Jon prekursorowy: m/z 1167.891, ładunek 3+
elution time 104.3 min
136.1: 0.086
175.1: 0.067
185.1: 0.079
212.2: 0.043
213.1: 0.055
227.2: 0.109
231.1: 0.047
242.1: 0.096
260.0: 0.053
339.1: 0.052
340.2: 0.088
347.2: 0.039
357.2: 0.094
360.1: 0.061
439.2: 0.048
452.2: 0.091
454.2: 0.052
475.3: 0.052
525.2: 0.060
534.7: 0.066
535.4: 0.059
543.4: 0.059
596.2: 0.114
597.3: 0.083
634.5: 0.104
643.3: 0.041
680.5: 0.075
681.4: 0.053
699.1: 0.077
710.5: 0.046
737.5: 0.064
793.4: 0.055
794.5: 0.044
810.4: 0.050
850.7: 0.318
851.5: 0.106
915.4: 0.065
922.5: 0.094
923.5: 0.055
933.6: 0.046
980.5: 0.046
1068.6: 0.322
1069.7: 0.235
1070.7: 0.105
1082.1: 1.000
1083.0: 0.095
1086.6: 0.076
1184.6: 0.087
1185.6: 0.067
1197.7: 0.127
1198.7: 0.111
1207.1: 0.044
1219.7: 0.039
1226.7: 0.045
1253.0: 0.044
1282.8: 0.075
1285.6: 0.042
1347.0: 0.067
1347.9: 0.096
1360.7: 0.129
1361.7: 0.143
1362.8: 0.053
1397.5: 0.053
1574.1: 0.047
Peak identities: 175.1 y1 +R | 597.3 y4 +FFK | 710.5 y5 +I | 1068.6 y8 +PNF | 1197.7 y9 +E | 1360.7 y10 +Y | 737.5 y11²⁺ +I | 850.7 y13²⁺ +PE | 260.0 b3 +GSD | 357.2 b4 +P | 454.2 b5 +P | 525.2 b6 +A | 596.2 b7 +A | 810.4 b9 +DV | 242.1 b3-H2O | 339.1 b4-H2O | 340.2 b4-NH3 | 136.1 Imm-Y | 1069.7 y8+i | 1198.7 y9+i
Sequences that fit: {"GSDPPAADVEIEYVTEEPEIYEPNFIFFKR": "confident, 99%"}
Formula: C162H233N35O52 | Calculated mass: 3500.6664 Da | Cleavages seen: 14 of 29 | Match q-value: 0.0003 | From protein: Splicing factor 3B subunit 2 (Sf3b2, Q3UJB0) | Residues: 342-371 | Species: Mus musculus | Measured neutral mass: 3500.651 Da | Residues the ladder does not order: G1-D3, D8-V9, E10-E17, P18-E19, P23-F25, F27-K29

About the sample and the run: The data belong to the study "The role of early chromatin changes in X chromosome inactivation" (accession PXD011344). The origin of the sample is Mus musculus. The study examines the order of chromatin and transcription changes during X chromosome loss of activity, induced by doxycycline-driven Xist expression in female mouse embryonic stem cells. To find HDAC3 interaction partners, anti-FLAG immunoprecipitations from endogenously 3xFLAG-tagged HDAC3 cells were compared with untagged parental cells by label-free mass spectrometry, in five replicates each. Conditions of this sample: strain: TX1072 female embryonic stem cell line or derived clone; material: embryonic stem cell nuclear extract; extract: anti-FLAG immunoprecipitation, on-bead digest. Digestion enzyme: trypsin. Acquisition details: instrument Orbitrap Fusion, fragmentation HCD. The fragment scans are low resolution (about ±0.5 m/z).